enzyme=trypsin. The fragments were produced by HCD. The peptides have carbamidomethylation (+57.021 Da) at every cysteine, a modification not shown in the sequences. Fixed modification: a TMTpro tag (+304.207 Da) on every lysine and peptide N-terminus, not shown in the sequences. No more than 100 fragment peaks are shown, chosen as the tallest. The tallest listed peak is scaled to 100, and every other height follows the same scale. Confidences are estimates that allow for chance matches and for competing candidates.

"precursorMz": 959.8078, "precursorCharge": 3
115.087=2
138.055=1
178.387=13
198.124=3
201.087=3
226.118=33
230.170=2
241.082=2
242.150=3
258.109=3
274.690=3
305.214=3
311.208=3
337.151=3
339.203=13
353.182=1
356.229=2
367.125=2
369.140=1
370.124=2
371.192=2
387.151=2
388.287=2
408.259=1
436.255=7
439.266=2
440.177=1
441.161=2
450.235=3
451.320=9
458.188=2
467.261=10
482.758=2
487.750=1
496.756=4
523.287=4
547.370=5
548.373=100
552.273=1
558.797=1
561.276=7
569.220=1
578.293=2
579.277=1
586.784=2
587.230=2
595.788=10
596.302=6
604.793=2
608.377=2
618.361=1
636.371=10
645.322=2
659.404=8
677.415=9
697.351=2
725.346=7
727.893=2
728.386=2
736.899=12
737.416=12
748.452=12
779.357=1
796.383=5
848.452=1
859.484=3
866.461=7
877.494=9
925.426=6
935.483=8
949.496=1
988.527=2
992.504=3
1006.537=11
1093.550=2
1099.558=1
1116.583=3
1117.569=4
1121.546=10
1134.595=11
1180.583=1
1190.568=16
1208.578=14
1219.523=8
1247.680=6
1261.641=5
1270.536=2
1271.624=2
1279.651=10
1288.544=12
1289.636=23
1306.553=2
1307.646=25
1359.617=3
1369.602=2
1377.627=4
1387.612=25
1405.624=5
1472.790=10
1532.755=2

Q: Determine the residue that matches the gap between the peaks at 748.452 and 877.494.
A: That is a gap of 129.042, so it matches glutamate (E) (residue mass 129.043).

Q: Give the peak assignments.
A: 451.320 -> y1, 548.373 -> y2, 274.690 -> y2²⁺, 677.415 -> y3, 748.452 -> y4, 877.494 -> y5, 1006.537 -> y6, 1134.595 -> y7, 1247.680 -> y8, 1472.790 -> y10, 736.899 -> y10²⁺, 436.255 -> b1, 523.287 -> b2, 636.371 -> b3, 737.416 -> b4, 866.461 -> b5, 1219.523 -> b8, 1306.553 -> b9, 1405.624 -> b10, 659.404 -> y3-H2O, 859.484 -> y5-H2O, 988.527 -> y6-H2O, 1116.583 -> y7-H2O, 1117.569 -> y7-NH3, 558.797 -> y7-H2O²⁺, 727.893 -> y10-H2O²⁺, 728.386 -> y10-NH3²⁺, 618.361 -> b3-H2O, 848.452 -> b5-H2O, 935.483 -> b6-H3PO4, 992.504 -> b7-H3PO4, 1208.578 -> b9-H3PO4, 1288.544 -> b9-H2O, 1307.646 -> b10-H3PO4, 1387.612 -> b10-H2O, 1532.755 -> b12-H3PO4, 408.259 -> a1, 608.377 -> a3, 1377.627 -> a10, 198.124 -> PQ-CO internal, 201.087 -> EA internal, 226.118 -> PQ internal, 242.150 -> QI internal, 258.109 -> QE internal, 339.203 -> PQI internal, 353.182 -> IQE-H2O internal, 369.140 -> QEE-H2O internal, 371.192 -> IQE internal, 387.151 -> QEE internal, 458.188 -> QEEA internal, 467.261 -> PQIQ internal, 596.302 -> PQIQE internal, 725.346 -> PQIQEE internal, 305.214 -> whole tag

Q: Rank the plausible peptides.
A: MSLTES[Phospho]GESVPQIQEEAEPK (99%)

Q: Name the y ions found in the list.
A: y1, y2, y3, y4, y5, y6, y7, y8 and y10.

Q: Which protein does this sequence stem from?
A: Peptidase inhibitor 16 (Pi16, Q9ET66), residues 342 to 361.

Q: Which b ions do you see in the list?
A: b1, b2, b3, b4, b5, b8, b9 and b10.